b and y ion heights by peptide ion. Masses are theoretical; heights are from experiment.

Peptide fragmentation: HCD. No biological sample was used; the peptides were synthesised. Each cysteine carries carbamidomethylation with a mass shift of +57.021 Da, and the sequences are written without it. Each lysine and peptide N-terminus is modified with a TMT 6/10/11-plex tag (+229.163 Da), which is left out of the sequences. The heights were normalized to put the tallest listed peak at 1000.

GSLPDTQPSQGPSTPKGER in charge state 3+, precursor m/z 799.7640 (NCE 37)
175.119 [120] y1
287.192 [40] b1
304.162 [10] y2
361.183 [30] y3
374.224 [170] b2
408.250 [50] y5(2+)
458.774 [20] y6(2+)
487.308 [450] b3
550.817 [60] y8(2+)
579.327 [90] y9(2+)
643.357 [30] y10(2+)
686.873 [20] y11(2+)
699.387 [390] b5
735.399 [330] y12(2+)
800.435 [1000] b6
815.494 [90] y5
849.952 [110] y14(2+)
916.541 [20] y6
928.494 [290] b7
955.992 [110] y16(2+)
1003.573 [20] y7
1012.534 [10] y17(2+)
1100.626 [100] y8
1112.087 [60] b18(2+)
1112.578 [80] b9
1157.648 [190] y9
1240.637 [30] b10
1285.706 [40] y10
1297.659 [40] b11
1372.738 [50] y11
1469.791 [180] y12
1698.897 [10] y14

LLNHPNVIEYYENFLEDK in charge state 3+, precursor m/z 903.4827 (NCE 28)
376.276 [320] y1
459.772 [350] b6(2+)
491.303 [250] y2
509.306 [580] b7(2+)
565.848 [450] b8(2+)
570.381 [70] b3
620.345 [460] y3
630.369 [1000] b9(2+)
707.440 [480] b4
711.901 [770] b10(2+)
733.429 [470] y4
793.432 [260] b11(2+)
857.954 [440] b12(2+)
880.498 [250] y5
914.975 [450] b13(2+)
988.509 [340] b14(2+)
994.541 [320] y6
1001.504 [80] y14(2+)
1045.051 [140] b15(2+)
1109.573 [40] b16(2+)
1123.583 [250] y7
1130.688 [100] b8
1167.086 [70] b17(2+)
1259.731 [70] b9
1286.647 [260] y8
1422.794 [80] b10
1449.710 [130] y9
1578.753 [100] y10

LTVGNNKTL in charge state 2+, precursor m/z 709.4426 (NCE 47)
233.150 [10] y2
343.254 [1000] b1
444.302 [850] b2
543.370 [190] b3
590.407 [130] y3
593.371 [20] b7(2+)
600.392 [170] b4
704.450 [70] y4
714.435 [150] b5
818.493 [50] y5
828.478 [100] b6
875.515 [120] y6
974.583 [40] y7
1075.631 [40] y8

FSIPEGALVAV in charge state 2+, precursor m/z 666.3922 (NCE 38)
118.086 [40] y1
189.123 [100] y2
288.192 [20] y3
377.239 [40] b1
464.271 [130] b2
577.355 [790] b3
803.450 [70] b5
860.472 [410] b6
931.509 [1000] b7
1044.593 [230] b8
1143.661 [10] b9

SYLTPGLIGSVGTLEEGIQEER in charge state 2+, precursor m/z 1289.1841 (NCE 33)
175.119 [100] y1
304.162 [110] y2
317.202 [150] b1
433.204 [20] y3
480.266 [300] b2
561.263 [50] y4
593.350 [580] b3
674.347 [20] y5
694.397 [1000] b4
731.368 [170] y6
848.472 [70] b6
860.411 [100] y7
942.489 [80] y18(2+)
961.556 [190] b7
989.453 [50] y8
993.013 [30] y19(2+)
1074.640 [150] b8
1102.537 [30] y9
1131.661 [40] b9
1203.585 [30] y10
1218.693 [30] b10
1260.607 [120] y11
1317.762 [30] b11
1359.675 [20] y12
1446.707 [30] y13
1503.729 [150] y14
1616.813 [50] y15
1883.971 [130] y18
1985.019 [10] y19

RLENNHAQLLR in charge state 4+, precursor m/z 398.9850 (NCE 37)
175.119 [370] y1
193.639 [40] b1(2+)
288.203 [160] y2
314.703 [100] b3(2+)
331.852 [40] b6(3+)
355.531 [20] b7(3+)
371.724 [190] b4(2+)
386.271 [30] b1
398.218 [30] b8(3+)
401.287 [270] y3
428.746 [1000] b5(2+)
483.267 [400] y8(2+)
497.275 [160] b6(2+)
529.346 [300] y4
532.794 [60] b7(2+)
596.823 [20] b8(2+)
600.383 [240] y5
628.398 [30] b3
737.442 [10] y6
742.441 [70] b4
856.484 [140] b5

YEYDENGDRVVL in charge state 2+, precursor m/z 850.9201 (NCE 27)
231.170 [60] y2
393.234 [260] b1
486.340 [710] y4
522.276 [300] b2
658.388 [50] y6
685.339 [110] b3
686.304 [500] b9(2+)
735.839 [290] b10(2+)
772.431 [240] y7
785.373 [1000] b11(2+)
800.366 [970] b4
901.474 [790] y8
929.409 [240] b5
1016.501 [60] y9
1043.452 [60] b6
1100.473 [30] b7
1179.564 [160] y10
1215.500 [300] b8
1308.607 [120] y11

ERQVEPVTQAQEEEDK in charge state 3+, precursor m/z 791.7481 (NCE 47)
258.161 [250] b2(2+)
322.190 [320] b3(2+)
359.213 [160] b1
371.724 [160] b4(2+)
376.276 [1000] y1
436.245 [650] b5(2+)
484.772 [880] b6(2+)
491.303 [300] y2
515.314 [280] b2
534.306 [170] b7(2+)
584.830 [90] b8(2+)
620.345 [190] y3
643.372 [70] b3
648.859 [60] b9(2+)
684.378 [10] b10(2+)
742.441 [70] b4
749.388 [110] y4
871.484 [230] b5
878.430 [60] y5
968.536 [30] b6
1006.489 [20] y6
1067.605 [30] b7
1077.526 [20] y7
1168.652 [20] b8
1296.711 [10] b9

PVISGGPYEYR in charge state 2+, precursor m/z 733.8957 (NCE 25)
175.119 [200] y1
338.182 [1000] y2
426.291 [320] b2
467.225 [30] y3
539.375 [340] b3
626.407 [120] b4
683.429 [70] b5
727.341 [30] y5
740.450 [200] b6
784.362 [50] y6
841.384 [110] y7
928.416 [230] y8
1000.567 [60] b8
1041.500 [160] y9
1129.609 [390] b9
1140.568 [40] y10
1292.672 [50] b10

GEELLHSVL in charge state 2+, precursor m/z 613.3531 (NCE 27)
318.202 [20] y3
454.756 [590] b6(2+)
455.261 [330] y4
498.272 [1000] b7(2+)
545.277 [30] b3
547.806 [480] b8(2+)
568.345 [20] y5
658.361 [70] b4
771.445 [280] b5
908.504 [40] b6

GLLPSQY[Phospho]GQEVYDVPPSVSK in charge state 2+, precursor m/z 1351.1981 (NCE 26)
376.276 [40] y1
400.276 [60] b2
463.308 [90] y2
513.360 [390] b3
562.376 [20] y3
649.408 [20] y4
697.445 [20] b5
746.461 [50] y5
825.503 [40] b6
843.514 [1000] y6
942.582 [280] y7
1057.609 [60] y8
1068.533 [20] b7
1095.022 [40] y17(2+)
1220.672 [80] y9
1382.656 [30] b10
1481.724 [40] b11
1633.864 [20] y13
1644.787 [30] b12
1759.814 [120] b13
1858.883 [300] b14

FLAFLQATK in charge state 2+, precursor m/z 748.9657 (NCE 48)
376.276 [240] y1
377.239 [1000] b1
477.323 [160] y2
490.323 [670] b2
548.361 [140] y3
561.360 [660] b3
676.419 [80] y4
708.428 [290] b4
789.503 [50] y5
821.512 [70] b5
936.572 [20] y6
949.571 [40] b6
1007.609 [20] y7

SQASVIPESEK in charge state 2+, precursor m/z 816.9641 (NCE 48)
317.202 [610] b1
376.276 [260] y1
445.261 [690] b2
505.318 [60] y2
516.298 [680] b3
592.350 [120] y3
603.330 [1000] b4
702.398 [150] b5
721.393 [30] y4
815.482 [30] b6
818.446 [120] y5
931.530 [10] y6

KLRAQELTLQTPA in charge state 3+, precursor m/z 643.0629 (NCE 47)
187.108 [1000] y2
288.155 [40] y3
294.218 [20] b1(2+)
350.760 [10] b2(2+)
428.810 [30] b3(2+)
464.329 [30] b4(2+)
528.358 [30] b5(2+)
587.428 [30] b1
592.879 [170] b6(2+)
649.421 [50] b7(2+)
699.945 [40] b8(2+)
756.487 [10] b9(2+)
1184.752 [10] b6